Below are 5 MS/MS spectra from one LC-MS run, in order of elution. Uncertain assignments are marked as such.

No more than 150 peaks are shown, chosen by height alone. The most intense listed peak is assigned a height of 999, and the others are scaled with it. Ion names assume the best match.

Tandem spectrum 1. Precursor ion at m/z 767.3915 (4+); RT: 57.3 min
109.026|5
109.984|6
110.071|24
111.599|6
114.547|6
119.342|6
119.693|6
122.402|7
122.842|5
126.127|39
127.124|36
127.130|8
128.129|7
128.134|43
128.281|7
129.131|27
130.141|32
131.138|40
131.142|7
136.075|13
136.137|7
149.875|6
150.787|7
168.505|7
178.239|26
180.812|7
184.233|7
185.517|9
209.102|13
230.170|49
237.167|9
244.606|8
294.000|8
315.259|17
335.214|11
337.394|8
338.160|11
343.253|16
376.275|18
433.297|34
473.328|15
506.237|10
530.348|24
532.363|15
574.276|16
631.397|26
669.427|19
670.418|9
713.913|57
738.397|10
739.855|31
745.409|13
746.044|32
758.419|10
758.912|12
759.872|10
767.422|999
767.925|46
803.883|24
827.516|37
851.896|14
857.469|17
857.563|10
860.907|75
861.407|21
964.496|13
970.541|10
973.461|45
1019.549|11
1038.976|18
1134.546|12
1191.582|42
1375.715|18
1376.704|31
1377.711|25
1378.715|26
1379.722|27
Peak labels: 376.28 y1 | 473.33 y2 | 237.17 y2^2+ | 530.35 y3 | 631.40 y4 | 827.52 y6 | 964.50 b6 | 739.86 b12^2+ | 803.88 b13^2+ | 860.91 b14^2+ | 973.46 b17^2+ | 1038.98 b18^2+ | 851.90 b14-H2O^2+ | 136.08 Y immonium | 230.17 whole tag | 126.13 tag reporter | 127.12 tag reporter | 127.13 tag reporter | 128.13 tag reporter | 128.13 tag reporter | 129.13 tag reporter | 130.14 tag reporter | 131.14 tag reporter | 131.14 tag reporter | 861.41 b14^2+ M+1
Possible identities:
#1 [TMT6plex]-REQGYTPSGTGN[Deamidated]QNPAGMYPVTGPK[TMT6plex] - 0.80

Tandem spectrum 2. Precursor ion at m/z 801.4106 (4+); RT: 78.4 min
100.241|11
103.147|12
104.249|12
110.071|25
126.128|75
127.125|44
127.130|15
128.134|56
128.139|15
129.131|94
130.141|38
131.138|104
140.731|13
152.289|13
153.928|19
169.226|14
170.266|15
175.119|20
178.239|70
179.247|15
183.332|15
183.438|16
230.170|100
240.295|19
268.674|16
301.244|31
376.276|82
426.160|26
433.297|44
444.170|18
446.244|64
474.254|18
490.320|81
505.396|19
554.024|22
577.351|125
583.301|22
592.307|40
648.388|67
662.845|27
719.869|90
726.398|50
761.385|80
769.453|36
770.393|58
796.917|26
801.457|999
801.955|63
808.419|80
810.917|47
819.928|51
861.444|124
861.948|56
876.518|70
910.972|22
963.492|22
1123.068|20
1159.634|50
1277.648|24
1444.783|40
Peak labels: 376.28 y1 | 433.30 y2 | 490.32 y3 | 577.35 y4 | 648.39 y5 | 808.42 y6 | 1277.65 y11 | 446.24 b2 | 583.30 b3 | 662.85 b10^2+ | 719.87 b11^2+ | 770.39 b12^2+ | 819.93 b13^2+ | 963.49 b16^2+ | 761.39 b20^3+ | 810.92 b13-H2O^2+ | 861.44 b14-H2O^2+ | 910.97 b15-H2O^2+ | 796.92 p-H2O^4+ | 110.07 H immonium | 230.17 whole tag | 126.13 tag reporter | 127.13 tag reporter | 127.13 tag reporter | 128.13 tag reporter | 128.14 tag reporter | 129.13 tag reporter | 130.14 tag reporter | 131.14 tag reporter | 861.95 b14-H2O^2+ M+1
Possible identities:
#1 [TMT6plex]-TN[Deamidated]HIGHTGYLNTVTVSPDGSLC[Carbamidomethyl]ASGGK[TMT6plex] - 0.98
Protein match: Small ribosomal subunit protein RACK1 (RACK1, A0ABI7Z9T3)

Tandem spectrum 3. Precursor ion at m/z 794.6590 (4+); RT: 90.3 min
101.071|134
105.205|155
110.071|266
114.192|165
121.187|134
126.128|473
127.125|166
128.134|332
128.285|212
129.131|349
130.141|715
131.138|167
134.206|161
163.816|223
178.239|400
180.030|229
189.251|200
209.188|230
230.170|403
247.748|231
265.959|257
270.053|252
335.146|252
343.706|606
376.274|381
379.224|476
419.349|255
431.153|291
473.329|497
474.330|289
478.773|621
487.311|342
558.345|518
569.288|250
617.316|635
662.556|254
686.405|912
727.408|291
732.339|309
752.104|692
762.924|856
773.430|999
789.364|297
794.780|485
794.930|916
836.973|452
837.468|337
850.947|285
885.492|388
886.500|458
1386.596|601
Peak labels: 617.32 y5 | 732.34 y6 | 789.36 y7 | 1386.60 y12 | 487.31 b3 | 558.35 b4 | 686.41 b5 | 885.49 b7 | 836.97 b15-H2O^2+ | 886.50 b16-H2O^2+ | 101.07 Q immonium | 110.07 H immonium | 230.17 whole tag | 126.13 tag reporter | 127.13 tag reporter | 128.13 tag reporter | 129.13 tag reporter | 130.14 tag reporter | 131.14 tag reporter | 837.47 b15-H2O^2+ M+1
Possible identities:
#1 [TMT6plex]-LSGAQAQALGLVNHTVPQNEEGN[Deamidated]AAYHR - 0.90
Protein match: Enoyl-CoA hydratase domain containing 2 (ECHDC2, A0ABI7ZC36)

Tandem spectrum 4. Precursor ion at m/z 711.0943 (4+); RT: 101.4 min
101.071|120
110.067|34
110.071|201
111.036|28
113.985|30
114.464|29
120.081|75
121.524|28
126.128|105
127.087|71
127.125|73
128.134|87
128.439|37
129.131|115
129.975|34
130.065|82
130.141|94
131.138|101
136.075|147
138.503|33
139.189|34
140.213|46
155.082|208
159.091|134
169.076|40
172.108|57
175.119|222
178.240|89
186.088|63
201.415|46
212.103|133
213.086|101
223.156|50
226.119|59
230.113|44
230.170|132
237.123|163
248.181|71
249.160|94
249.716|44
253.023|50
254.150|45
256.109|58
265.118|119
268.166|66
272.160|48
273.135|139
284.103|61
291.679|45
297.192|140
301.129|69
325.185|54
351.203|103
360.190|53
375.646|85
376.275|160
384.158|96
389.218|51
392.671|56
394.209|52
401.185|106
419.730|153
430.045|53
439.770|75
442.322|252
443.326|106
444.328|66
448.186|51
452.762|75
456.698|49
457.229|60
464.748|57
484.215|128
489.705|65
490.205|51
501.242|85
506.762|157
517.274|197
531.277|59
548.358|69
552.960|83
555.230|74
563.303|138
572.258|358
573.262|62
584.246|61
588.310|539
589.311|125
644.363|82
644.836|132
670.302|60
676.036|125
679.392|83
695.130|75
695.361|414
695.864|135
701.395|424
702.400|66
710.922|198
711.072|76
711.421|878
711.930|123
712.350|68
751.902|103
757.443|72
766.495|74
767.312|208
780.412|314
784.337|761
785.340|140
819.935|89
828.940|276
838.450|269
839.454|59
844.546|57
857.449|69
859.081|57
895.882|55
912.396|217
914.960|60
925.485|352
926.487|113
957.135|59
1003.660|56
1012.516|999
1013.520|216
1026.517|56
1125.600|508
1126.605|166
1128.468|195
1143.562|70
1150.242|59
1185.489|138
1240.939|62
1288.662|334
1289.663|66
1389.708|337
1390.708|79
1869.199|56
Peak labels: 175.12 y1 | 517.27 y4 | 588.31 y5 | 701.40 y6 | 351.20 y6^2+ | 838.45 y7 | 419.73 y7^2+ | 925.49 y8 | 1012.52 y9 | 506.76 y9^2+ | 1125.60 y10 | 563.30 y10^2+ | 1288.66 y11 | 644.84 y11^2+ | 1389.71 y12 | 695.36 y12^2+ | 751.90 y13^2+ | 780.41 y14^2+ | 828.94 y15^2+ | 552.96 y15^3+ | 857.45 y16^2+ | 914.96 y17^2+ | 301.13 b2 | 457.23 b3 | 572.26 b4 | 784.34 b6 | 392.67 b6^2+ | 912.40 b7 | 456.70 b7^2+ | 1128.47 b9 | 1185.49 b10 | 819.94 y15-H2O^2+ | 284.10 b2-NH3 | 555.23 b4-NH3 | 767.31 b6-NH3 | 384.16 b6-NH3^2+ | 448.19 b7-NH3^2+ | 584.25 b10-H2O^2+ | 273.14 a2 | 127.09 internal GP-CO | 155.08 internal GP | 186.09 internal AN | 212.10 internal GPG | 213.09 internal DP | 230.11 internal QT | 237.12 internal TY-CO | 254.15 internal GLT-H2O | 265.12 internal TY | 268.17 internal PGL | 272.16 internal GLT | 325.19 internal GPGL | 484.22 internal RDPD | 101.07 Q immonium | 110.07 H immonium | 136.08 Y immonium | 159.09 W immonium | 126.13 tag reporter | 127.13 tag reporter | 128.13 tag reporter | 129.13 tag reporter | 130.14 tag reporter | 131.14 tag reporter | 573.26 b4 M+1 | 589.31 y5 M+1 | 695.86 y12^2+ M+1 | 702.40 y6 M+1 | 785.34 b6 M+1 | 839.45 y7 M+1 | 926.49 y8 M+1 | 1013.52 y9 M+1 | 1126.61 y10 M+1 | 1289.66 y11 M+1 | 1390.71 y12 M+1
Possible identities:
#1 NWRDPDQTDGPGLTYLSSHIANVER - 0.99
Protein match: Gelsolin (GSN, A0ABI7X3H6)

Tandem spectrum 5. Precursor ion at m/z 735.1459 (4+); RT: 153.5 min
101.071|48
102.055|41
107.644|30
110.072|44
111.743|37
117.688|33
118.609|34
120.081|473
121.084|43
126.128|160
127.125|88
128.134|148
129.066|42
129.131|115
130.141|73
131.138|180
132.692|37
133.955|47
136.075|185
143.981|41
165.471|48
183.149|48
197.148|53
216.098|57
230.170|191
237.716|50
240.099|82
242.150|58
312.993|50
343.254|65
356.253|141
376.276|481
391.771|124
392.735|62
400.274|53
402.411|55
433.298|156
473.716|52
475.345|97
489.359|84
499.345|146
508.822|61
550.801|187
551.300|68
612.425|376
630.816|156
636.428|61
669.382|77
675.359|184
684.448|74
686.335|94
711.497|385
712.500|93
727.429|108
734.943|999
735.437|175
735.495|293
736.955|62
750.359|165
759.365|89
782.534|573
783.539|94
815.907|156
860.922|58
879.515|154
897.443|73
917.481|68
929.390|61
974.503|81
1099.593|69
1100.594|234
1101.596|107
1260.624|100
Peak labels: 376.28 y1 | 475.35 y2 | 727.43 y4 | 1100.59 y7 | 550.80 y7^2+ | 1260.62 y8 | 630.82 y8^2+ | 759.37 y10^2+ | 815.91 y11^2+ | 897.44 y12^2+ | 400.27 b2 | 499.35 b3 | 612.43 b4 | 711.50 b5 | 782.53 b6 | 686.34 y9-NH3^2+ | 750.36 y10-H2O^2+ | 216.10 internal SQ | 101.07 Q immonium | 102.06 E immonium | 110.07 H immonium | 120.08 F immonium | 136.08 Y immonium | 230.17 whole tag | 126.13 tag reporter | 127.13 tag reporter | 128.13 tag reporter | 129.13 tag reporter | 130.14 tag reporter | 131.14 tag reporter | 121.08 F immonium M+1 | 551.30 y7^2+ M+1 | 712.50 b5 M+1 | 783.54 b6 M+1 | 1101.60 y7 M+1
Possible identities:
#1 [TMT6plex]-GLVLVAFSQYLQ[Deamidated]QC[Carbamidomethyl]PFEDHVK[TMT6plex] - 0.50
#2 [TMT6plex]-GLVLVAFSQYLQQ[Deamidated]C[Carbamidomethyl]PFEDHVK[TMT6plex] - 0.50
Same sequence; the site is what is uncertain.
Protein match: Albumin (ALB, P49064)

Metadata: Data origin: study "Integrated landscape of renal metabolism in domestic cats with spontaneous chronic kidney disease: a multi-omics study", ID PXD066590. The sample comes from Felis catus. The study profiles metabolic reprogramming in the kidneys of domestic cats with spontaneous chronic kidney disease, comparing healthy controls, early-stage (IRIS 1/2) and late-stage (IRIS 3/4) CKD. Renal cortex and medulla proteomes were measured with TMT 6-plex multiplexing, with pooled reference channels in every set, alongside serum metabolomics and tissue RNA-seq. Conditions of this sample: material: kidney medulla. Proteolytic enzyme: trypsin. Analysis was carried out on Orbitrap Fusion Lumos.